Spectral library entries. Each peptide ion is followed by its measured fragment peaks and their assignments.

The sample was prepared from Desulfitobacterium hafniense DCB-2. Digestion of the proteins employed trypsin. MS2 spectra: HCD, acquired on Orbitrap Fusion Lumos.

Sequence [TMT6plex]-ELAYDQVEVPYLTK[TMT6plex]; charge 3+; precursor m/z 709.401
101.071   0.03 (immonium Q)
102.055   0.02 (immonium E)
105.497   0.02
133.061   0.05
136.076   0.22 (immonium Y)
178.253   0.02
183.114   0.05
201.124   0.03 (internal VE-CO)
211.109   0.02 (internal VE-H2O)
226.083   0.02
229.119   0.06 (internal VE)
230.171   0.20 (whole tag)
233.129   0.35 (internal PY-CO)
244.094   0.12 (internal DQ)
249.161   0.02
261.125   0.22 (internal PY)
279.099   0.15 (internal YD)
296.125   0.02
298.141   0.03
331.220   0.03 (a1+)
350.136   0.03 (internal AYD)
353.704   0.03
359.215   0.14 (b1+)
374.209   0.04 (internal PYL)
376.278   0.27 (y1+)
407.158   0.04 (internal YDQ)
411.218   0.05
419.731   0.02
425.768   0.05 (y5++)
444.304   0.04 (a2+)
459.315   0.02 (y2-H2O+)
472.299   0.23 (b2+)
477.326   0.52 (y2+)
493.266   0.02
515.342   0.04 (a3+)
524.782   0.03
542.335   0.02
543.337   0.74 (b3+)
572.400   0.03 (y3-H2O+)
590.411   0.46 (y3+)
645.381   0.02
678.406   0.05 (a4+)
706.401   0.46 (b4+)
723.428   0.03
735.464   0.02 (y4-H2O+)
749.443   0.02
753.475   0.28 (y4+)
820.428   0.02
821.428   0.74 (b5+)
832.518   0.04 (y5-H2O+)
838.455   0.11
849.525   0.03
850.528   1.00 (y5+)
921.492   0.14 (a6+)
931.477   0.02 (b6-H2O+)
948.486   0.03
949.487   0.96 (b6+)
949.601   0.06 (y6+)
1020.562   0.04 (a7+)
1048.557   0.19 (b7+)
1078.640   0.03 (y7+)
1149.604   0.04 (a8+)
1177.599   0.35 (b8+)
1276.667   0.04 (b9+)
Certainty: 0.99

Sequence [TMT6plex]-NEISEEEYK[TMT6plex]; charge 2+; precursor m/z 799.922
136.076   0.02 (immonium Y)
173.150   0.06
175.157   0.03
176.160   0.06
186.154   0.06
188.160   0.09
217.083   0.03 (internal SE)
230.171   0.84 (whole tag)
247.198   0.05
259.094   0.02 (internal EE)
273.214   0.02
316.220   0.13 (a1+)
344.215   0.36 (b1+)
345.199   0.03
346.126   0.03 (internal SEE)
376.278   0.35 (y1+)
381.215   0.02
445.264   0.42 (a2+)
446.247   0.02
473.259   1.00 (b2+)
475.170   0.03 (internal SEEE)
539.343   0.40 (y2+)
541.322   0.03
558.349   0.14 (a3+)
586.344   0.37 (b3+)
645.381   0.04 (a4+)
650.375   0.05 (y3-H2O+)
655.366   0.04 (b4-H2O+)
668.386   0.23 (y3+)
673.376   0.21 (b4+)
774.424   0.13 (a5+)
779.419   0.04 (y4-H2O+)
784.409   0.06 (b5-H2O+)
790.919   0.08 (precursor-H2O++)
791.411   0.11 (precursor-NH3++)
797.429   0.20 (y4+)
802.419   0.27 (b5+)
855.378   0.02
856.378   0.02
903.468   0.10 (a6+)
908.461   0.03 (y5-H2O+)
914.437   0.02 (b6-NH3+)
926.472   0.11 (y5+)
931.463   0.31 (b6+)
995.494   0.05 (y6-H2O+)
1013.505   0.38 (y6+)
1032.511   0.10 (a7+)
1042.495   0.03 (b7-H2O+)
1043.480   0.02 (b7-NH3+)
1060.506   0.33 (b7+)
1126.590   0.16 (y7+)
1195.575   0.05 (a8+)
1223.570   0.10 (b8+)
1237.622   0.03 (y8-H2O+)
1241.582   0.06
1255.633   0.08 (y8+)
1352.650   0.02
1369.676   0.09
1422.704   0.03
1423.695   0.07
1426.703   0.05
1440.715   0.21
1441.713   0.24
1443.723   0.15
Certainty: 0.99

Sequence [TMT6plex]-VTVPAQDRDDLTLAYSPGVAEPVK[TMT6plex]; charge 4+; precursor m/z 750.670
136.076   0.18 (immonium Y)
155.082   0.24 (internal PG)
157.098   0.03 (internal GV)
169.134   0.06
173.150   0.02
185.093   0.03 (internal SP)
201.088   0.03 (internal AE)
226.156   0.09
230.171   0.22 (whole tag)
242.115   0.08 (internal SPG)
254.151   0.16 (internal PGV)
286.704   0.11 (y3++)
297.194   0.03
301.245   0.08 (a1+)
313.189   0.03
325.189   0.07 (internal PGVA)
329.240   0.11 (b1+)
376.278   0.42 (y1+)
386.262   0.02
417.283   0.02
426.237   0.02
430.289   0.15 (b2+)
454.232   0.05 (internal PGVAE)
475.347   0.18 (y2+)
485.331   0.04
501.363   0.05 (a3+)
511.347   0.03 (b3-H2O+)
513.316   0.02 (y8++)
529.358   0.21 (b3+)
571.397   0.03
572.400   1.00 (y3+)
606.336   0.03 (b9++)
614.849   0.02
663.849   0.18 (b10++)
683.432   0.08 (y4-H2O+)
697.448   0.03 (b5+)
701.443   0.14 (y4+)
720.392   0.07 (b11++)
748.904   0.06
756.918   0.05
761.910   0.17 (b12-H2O++)
770.916   0.25 (b12++)
772.480   0.20 (y5+)
781.315   0.02
805.446   0.05
813.460   0.12
818.453   0.04 (b13-H2O++)
825.507   0.02 (b6+)
826.964   0.03
827.458   0.30 (b13++)
848.979   0.09
853.971   0.02 (b14-H2O++)
862.977   0.56 (b14++)
928.571   0.04 (y7+)
930.511   0.08
940.534   0.05 (b7+)
944.509   0.17 (b15++)
966.024   0.02
974.027   0.08
979.019   0.13 (b16-H2O++)
988.024   0.16 (b16++)
1025.624   0.06 (y8+)
1065.062   0.07 (b18++)
1196.595   0.03
Certainty: 0.99